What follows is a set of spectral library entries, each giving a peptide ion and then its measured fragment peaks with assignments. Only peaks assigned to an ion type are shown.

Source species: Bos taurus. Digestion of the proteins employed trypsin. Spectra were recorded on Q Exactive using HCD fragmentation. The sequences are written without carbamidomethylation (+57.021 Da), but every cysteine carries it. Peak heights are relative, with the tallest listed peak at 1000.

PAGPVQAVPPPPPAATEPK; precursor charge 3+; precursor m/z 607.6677
• 147.113/302 y1
• 244.165/273 y2
• 422.241/146 b5
• 454.251/228 y9(2+)
• 502.771/213 y10(2+)
• 550.305/137 b6
• 551.300/441 y11(2+)
• 621.335/341 b7
• 696.356/1000 y7-NH3
• 720.406/257 b8
• 810.438/174 y8
• 907.490/379 y9
• 1004.539/115 y10
• 1101.597/196 y11
How sure: 0.99

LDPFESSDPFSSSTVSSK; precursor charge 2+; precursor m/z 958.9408
• 147.113/75 y1
• 321.175/334 y3
• 326.168/64 b3
• 374.172/398 PFE internal
• 489.197/93 DPFE internal
• 521.290/70 y5
• 602.281/174 b5
• 663.263/473 PFESSD internal
• 689.320/86 b6
• 695.349/103 y7
• 782.399/83 y8
• 836.373/106 y16-NH3(2+)
• 844.888/675 y16(2+)
• 845.388/774 y16(2+)+i
• 891.379/68 b8
• 1026.513/1000 y10
• 1141.542/227 y11
• 1228.564/200 y12
• 1315.606/485 y13
• 1444.642/245 y14
• 1591.735/87 y15
How sure: 0.99

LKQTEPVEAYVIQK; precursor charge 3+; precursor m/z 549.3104
• 147.113/1000 y1
• 258.144/493 y2-NH3
• 275.172/438 y2
• 349.197/899 b6(2+)
• 388.255/913 y3
• 487.324/583 y4
• 600.338/605 b5
• 650.390/770 y5
• 721.427/873 y6
• 796.458/297 b7
How sure: 0.99